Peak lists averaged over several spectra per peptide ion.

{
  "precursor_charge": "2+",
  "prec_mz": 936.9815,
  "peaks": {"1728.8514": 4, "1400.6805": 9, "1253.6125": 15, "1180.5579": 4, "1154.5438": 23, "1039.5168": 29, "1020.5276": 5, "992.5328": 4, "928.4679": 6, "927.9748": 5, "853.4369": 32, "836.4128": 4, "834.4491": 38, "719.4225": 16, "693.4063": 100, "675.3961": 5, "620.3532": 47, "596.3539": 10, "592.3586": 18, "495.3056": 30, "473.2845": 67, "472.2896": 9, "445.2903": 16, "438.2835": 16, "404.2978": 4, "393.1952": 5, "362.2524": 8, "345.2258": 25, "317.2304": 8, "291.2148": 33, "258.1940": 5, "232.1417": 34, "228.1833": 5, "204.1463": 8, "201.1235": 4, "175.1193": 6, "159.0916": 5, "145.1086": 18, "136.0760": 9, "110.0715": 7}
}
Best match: [+144.1021]-SIQFVDWC[+57.0215]PTGFK[+144.1021]
Certainty: firm, 99%
Molecular formula: C82[13C]6H129N19[15N]2O22S
Theoretical neutral mass: 1871.9484 Da
Matched intensity: 90%
Stretches of unproven order: none
Peak identities: 291.2148 is y(1) | 438.2835 is y(2) | 495.3056 is y(3) | 596.3539 is y(4) | 693.4063 is y(5) | 853.4369 is y(6) | 1039.5168 is y(7) | 1154.5438 is y(8) | 1253.6125 is y(9) | 1400.6805 is y(10) | 232.1417 is b(1) | 345.2258 is b(2) | 473.2845 is b(3) | 620.3532 is b(4) | 719.4225 is b(5) | 834.4491 is b(6) | 1020.5276 is b(7) | 1180.5579 is b(8) | 675.3961 is y(5)-H2O | 836.4128 is y(6)-NH3 | 204.1463 is a(1) | 317.2304 is a(2) | 445.2903 is a(3) | 592.3586 is a(4) | 992.5328 is a(7) | 927.9748 is p-H2O++ | 928.4679 is p-NH3++ | 159.0916 is imm(W) | 145.1086 is intact tag

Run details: The sample derives from Plasmodium falciparum. Fragmentation: HCD.